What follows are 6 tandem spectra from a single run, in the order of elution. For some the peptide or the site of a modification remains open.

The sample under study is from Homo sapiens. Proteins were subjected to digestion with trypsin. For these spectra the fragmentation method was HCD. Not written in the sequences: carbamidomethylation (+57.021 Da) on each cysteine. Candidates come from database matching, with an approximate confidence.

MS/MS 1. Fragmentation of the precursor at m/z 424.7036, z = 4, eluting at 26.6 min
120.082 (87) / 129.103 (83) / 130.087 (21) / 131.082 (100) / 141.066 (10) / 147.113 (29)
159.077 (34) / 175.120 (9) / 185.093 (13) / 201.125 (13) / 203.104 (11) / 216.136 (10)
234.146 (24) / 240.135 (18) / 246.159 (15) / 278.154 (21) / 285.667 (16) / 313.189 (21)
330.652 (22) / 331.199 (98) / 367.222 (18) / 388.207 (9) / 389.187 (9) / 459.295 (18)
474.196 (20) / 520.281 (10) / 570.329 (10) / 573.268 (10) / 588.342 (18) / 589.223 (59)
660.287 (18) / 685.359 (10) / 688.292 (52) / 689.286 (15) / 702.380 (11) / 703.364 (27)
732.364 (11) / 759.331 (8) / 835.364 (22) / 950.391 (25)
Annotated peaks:
147.113	y1 +K
234.146	y2 +S
331.199	y3 +P
459.295	y4 +K
588.342	y5 +E
703.364	y6 +N[Deamidated]
159.077	b2 +SA
129.103	y1-H2O
130.087	y1-NH3
216.136	y2-H2O
313.189	y3-H2O
570.329	y5-H2O
285.667	y5-H2O++
685.359	y6-H2O
141.066	b2-H2O
131.082	a2
185.093	internal-PS
474.196	internal-DSDR
120.082	imm. F
Likeliest peptide: SADSDRDVFN[Deamidated]EKPSK
Reliability: 0.95
PTMs: deamidation on N10
From protein: Peptidylprolyl isomerase domain and WD repeat-containing protein 1 (PPWD1, Q96BP3)
Measured neutral mass: 1694.785 Da

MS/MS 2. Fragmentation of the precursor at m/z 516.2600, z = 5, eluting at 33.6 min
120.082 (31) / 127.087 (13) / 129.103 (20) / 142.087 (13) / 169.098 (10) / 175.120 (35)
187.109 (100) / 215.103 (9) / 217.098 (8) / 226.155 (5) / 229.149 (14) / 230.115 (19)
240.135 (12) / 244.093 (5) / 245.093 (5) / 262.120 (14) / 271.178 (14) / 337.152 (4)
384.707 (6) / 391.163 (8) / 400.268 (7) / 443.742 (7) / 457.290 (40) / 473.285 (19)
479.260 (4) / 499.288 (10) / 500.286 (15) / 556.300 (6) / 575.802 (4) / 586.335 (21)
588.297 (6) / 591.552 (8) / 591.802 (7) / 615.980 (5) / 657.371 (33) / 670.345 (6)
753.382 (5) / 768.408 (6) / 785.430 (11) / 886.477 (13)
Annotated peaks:
175.120	y1 +R
400.268	y3 +PK
457.290	y4 +G
229.149	y4++
586.335	y5 +E
657.371	y6 +A
785.430	y7 +Q
886.477	y8 +T
443.742	y8++
479.260	y9++ +A
588.297	y11++ +M[Oxidation]A
215.103	b2 +DV
768.408	y7-NH3
384.707	y7-NH3++
556.300	y11-CH4SO++
187.109	a2
226.155	internal-KP
230.115	internal-TQ
244.093	internal-NE
262.120	internal-FN
391.163	internal-FNE
670.345	internal-PSKEEV
120.082	imm. F
Likeliest peptide: DVFNEKPSKEEVM[Oxidation]AATQAEGPKR
Reliability: 0.90
PTMs: oxidation on M13
From protein: Peptidylprolyl isomerase domain and WD repeat-containing protein 1 (PPWD1, Q96BP3)
Measured neutral mass: 2576.264 Da

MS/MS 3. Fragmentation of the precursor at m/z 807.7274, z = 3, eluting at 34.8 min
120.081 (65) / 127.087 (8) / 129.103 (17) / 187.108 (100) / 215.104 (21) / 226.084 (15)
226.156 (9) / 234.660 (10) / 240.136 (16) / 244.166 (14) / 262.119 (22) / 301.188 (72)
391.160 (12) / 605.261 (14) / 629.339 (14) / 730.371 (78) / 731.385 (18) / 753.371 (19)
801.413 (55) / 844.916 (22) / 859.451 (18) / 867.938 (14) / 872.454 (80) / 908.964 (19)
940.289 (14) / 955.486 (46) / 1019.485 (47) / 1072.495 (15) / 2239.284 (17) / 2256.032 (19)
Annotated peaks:
244.166	y2 +PK
301.188	y3 +G
730.371	y7
801.413	y8 +A
872.454	y9 +A
1019.485	y10 +M[Oxidation]
844.916	y16++
908.964	y17++ +K
215.104	b2 +DV
605.261	b5 +FNE
129.103	y1-H2O
226.156	y2-H2O
955.486	y10-CH4SO
187.108	a2
262.119	internal-FN
391.160	internal-FNE
120.081	imm. F
Likeliest peptide: DVFNEKPSKEEVM[Oxidation]AATQAEGPK
Reliability: 0.90
PTMs: oxidation on M13
From protein: Peptidylprolyl isomerase domain and WD repeat-containing protein 1 (PPWD1, Q96BP3)
Measured neutral mass: 2420.160 Da

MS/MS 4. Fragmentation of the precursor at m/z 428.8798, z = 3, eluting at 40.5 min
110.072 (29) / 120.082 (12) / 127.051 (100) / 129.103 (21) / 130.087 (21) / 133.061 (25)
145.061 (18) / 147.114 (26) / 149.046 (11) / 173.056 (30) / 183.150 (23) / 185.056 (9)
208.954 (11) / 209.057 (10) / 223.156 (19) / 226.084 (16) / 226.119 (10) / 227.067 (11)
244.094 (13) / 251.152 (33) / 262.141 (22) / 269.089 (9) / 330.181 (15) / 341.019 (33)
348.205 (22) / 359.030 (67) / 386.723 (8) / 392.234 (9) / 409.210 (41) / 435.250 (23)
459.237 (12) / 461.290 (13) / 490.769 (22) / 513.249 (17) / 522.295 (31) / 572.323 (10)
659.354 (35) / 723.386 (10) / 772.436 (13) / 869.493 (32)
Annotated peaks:
147.114	y1 +K
262.141	y2 +D
409.210	y3 +F
522.295	y4 +I
659.354	y5 +H
330.181	y5++
772.436	y6 +L
386.723	y6++
869.493	y7 +P
435.250	y7++
173.056	b2 +GD
129.103	y1-H2O
130.087	y1-NH3
490.769	y8-H2O++
269.089	b3-H2O
145.061	a2
223.156	internal-LH-CO
244.094	internal-NQ[Deamidated]
251.152	internal-LH
348.205	internal-PLH
461.290	internal-PLHI
513.249	internal-HIFD
723.386	internal-PLHIFD
110.072	imm. H
120.082	imm. F
Likeliest peptide: GDNQ[Deamidated]PLHIFDK
Reliability: 0.70
Could also be: GDN[Deamidated]QPLHIFDK [0.30]
From protein: Peptidylprolyl isomerase domain and WD repeat-containing protein 1 (PPWD1, Q96BP3)
Measured neutral mass: 1283.618 Da

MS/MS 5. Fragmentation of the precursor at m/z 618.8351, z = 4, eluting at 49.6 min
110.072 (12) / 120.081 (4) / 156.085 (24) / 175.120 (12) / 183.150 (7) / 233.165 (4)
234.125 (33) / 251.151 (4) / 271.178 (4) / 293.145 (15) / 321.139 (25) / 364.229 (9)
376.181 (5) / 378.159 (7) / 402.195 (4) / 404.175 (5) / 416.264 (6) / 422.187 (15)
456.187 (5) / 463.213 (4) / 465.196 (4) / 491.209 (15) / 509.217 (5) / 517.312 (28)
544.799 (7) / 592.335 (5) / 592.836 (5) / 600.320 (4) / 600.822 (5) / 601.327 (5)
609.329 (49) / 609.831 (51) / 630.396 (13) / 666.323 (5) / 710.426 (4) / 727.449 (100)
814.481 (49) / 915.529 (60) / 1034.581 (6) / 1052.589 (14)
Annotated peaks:
175.120	y1 +R
416.264	y3 +QI
517.312	y4 +T
630.396	y5 +L
727.449	y6 +P
364.229	y6++
814.481	y7 +S
915.529	y8 +T
1052.589	y9 +H
271.178	y2-NH3
710.426	y6-NH3
1034.581	y9-H2O
251.151	internal-LH
110.072	imm. H
120.081	imm. F
Likeliest peptide: [Acetyl]-GDNQPLHIFDKLHTSPLTQIR
Reliability: 0.90
PTMs: acetylation on the N-terminus
From protein: Peptidylprolyl isomerase domain and WD repeat-containing protein 1 (PPWD1, Q96BP3)
Measured neutral mass: 2471.311 Da

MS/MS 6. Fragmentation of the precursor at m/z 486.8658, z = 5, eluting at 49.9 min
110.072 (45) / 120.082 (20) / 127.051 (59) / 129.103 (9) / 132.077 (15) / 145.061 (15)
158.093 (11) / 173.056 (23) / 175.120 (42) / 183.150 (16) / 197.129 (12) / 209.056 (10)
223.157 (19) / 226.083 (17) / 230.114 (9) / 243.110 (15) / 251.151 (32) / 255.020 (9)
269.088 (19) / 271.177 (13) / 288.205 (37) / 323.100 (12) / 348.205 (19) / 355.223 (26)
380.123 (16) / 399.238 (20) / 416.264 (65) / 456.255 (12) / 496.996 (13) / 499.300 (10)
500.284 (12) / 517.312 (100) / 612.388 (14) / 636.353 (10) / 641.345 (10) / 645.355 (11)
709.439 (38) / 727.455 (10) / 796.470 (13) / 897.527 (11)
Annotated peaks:
175.120	y1 +R
288.205	y2 +I
416.264	y3 +Q
517.312	y4 +T
727.455	y6 +PL
173.056	b2 +GD
158.093	y1-NH3
271.177	y2-NH3
399.238	y3-NH3
499.300	y4-H2O
500.284	y4-NH3
612.388	y5-H2O
709.439	y6-H2O
355.223	y6-H2O++
796.470	y7-H2O
897.527	y8-H2O
269.088	b3-H2O
145.061	a2
223.157	internal-LH-CO
230.114	internal-TQ
243.110	internal-NQ
251.151	internal-LH
348.205	internal-PLH
110.072	imm. H
120.082	imm. F
Likeliest peptide: GDNQPLHIFDKLHTSPLTQIR
Reliability: 0.90
PTMs: none
From protein: Peptidylprolyl isomerase domain and WD repeat-containing protein 1 (PPWD1, Q96BP3)
Measured neutral mass: 2429.293 Da